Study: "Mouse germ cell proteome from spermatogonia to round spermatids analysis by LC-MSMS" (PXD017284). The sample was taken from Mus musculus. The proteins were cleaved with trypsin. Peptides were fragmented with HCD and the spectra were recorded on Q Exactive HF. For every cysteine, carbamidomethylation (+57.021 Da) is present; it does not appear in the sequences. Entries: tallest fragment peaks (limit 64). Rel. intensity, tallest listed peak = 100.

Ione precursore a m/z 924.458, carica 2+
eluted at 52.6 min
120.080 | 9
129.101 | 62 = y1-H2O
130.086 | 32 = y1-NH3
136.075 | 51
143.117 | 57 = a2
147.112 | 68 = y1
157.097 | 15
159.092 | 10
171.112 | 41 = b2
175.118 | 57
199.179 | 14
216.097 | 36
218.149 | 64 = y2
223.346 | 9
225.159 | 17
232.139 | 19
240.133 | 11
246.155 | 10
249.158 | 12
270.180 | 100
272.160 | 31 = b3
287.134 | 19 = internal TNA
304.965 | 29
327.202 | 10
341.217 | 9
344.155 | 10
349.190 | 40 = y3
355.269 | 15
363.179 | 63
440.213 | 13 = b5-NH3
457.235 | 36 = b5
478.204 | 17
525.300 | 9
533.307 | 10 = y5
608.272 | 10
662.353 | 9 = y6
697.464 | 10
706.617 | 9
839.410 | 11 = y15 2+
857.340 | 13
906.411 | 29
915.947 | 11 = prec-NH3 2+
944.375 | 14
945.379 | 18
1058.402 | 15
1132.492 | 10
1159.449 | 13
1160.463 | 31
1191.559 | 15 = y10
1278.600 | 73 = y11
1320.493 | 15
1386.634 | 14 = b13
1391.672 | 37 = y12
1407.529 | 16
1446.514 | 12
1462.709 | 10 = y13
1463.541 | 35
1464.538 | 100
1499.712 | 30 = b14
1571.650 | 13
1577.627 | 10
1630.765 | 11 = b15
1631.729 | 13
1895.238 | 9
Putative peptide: GITNALSEEDREALMAK
Est. probability: 99%
Formula: C76H130N22O29S
Explained intensity: 43%
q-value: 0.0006
Protein match: Bifunctional glutamate/proline--tRNA ligase (Eprs1, Q8CGC7)
Protein positions: 1310-1326
Organism: Mus musculus
Precursor neutral mass: 1846.901 Da
Termini: one end was not made by the enzyme
Stretches of unproven order: G1-I2, E8-R11